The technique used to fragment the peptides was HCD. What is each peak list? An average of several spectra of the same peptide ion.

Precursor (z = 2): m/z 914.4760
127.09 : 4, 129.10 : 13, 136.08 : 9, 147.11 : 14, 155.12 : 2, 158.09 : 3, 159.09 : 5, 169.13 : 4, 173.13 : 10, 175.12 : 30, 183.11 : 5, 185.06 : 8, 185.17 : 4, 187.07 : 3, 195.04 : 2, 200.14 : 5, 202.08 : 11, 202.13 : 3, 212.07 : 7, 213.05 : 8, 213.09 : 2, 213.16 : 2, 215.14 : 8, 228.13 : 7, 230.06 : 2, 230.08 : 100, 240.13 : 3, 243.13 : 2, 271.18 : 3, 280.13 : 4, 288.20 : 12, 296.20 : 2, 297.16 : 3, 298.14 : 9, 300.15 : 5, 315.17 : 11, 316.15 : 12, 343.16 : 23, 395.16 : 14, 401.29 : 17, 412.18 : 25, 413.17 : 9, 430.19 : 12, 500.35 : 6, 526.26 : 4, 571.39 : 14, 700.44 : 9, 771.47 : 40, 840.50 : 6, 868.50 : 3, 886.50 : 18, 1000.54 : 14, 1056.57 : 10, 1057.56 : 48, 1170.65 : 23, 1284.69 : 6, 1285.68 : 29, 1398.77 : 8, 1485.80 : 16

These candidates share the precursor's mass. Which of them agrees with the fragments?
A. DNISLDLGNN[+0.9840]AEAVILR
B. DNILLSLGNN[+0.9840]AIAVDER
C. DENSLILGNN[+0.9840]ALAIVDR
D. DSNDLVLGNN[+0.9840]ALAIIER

Candidate A.

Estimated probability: 98%
Explained peaks: 175.12 y1, 288.20 y2, 401.29 y3, 500.35 y4, 571.39 y5, 700.44 y6, 771.47 y7, 886.50 y8, 1000.54 y9, 1057.56 y10, 1170.65 y11, 1285.68 y12, 1398.77 y13, 1485.80 y14, 230.08 b2, 343.16 b3, 430.19 b4, 158.09 y1-17, 271.18 y2-17, 868.50 y8-18, 212.07 b2-18, 213.05 b2-17, 412.18 b4-18, 413.17 b4-17, 202.08 a2, 315.17 a3, 185.17 internal-VI-28, 187.07 internal-N[+0.9840]A, 200.14 internal-NI-28, 213.16 internal-VI, 228.13 internal-NI, 298.14 internal-SLD-18, 300.15 internal-EAV, 316.15 internal-SLD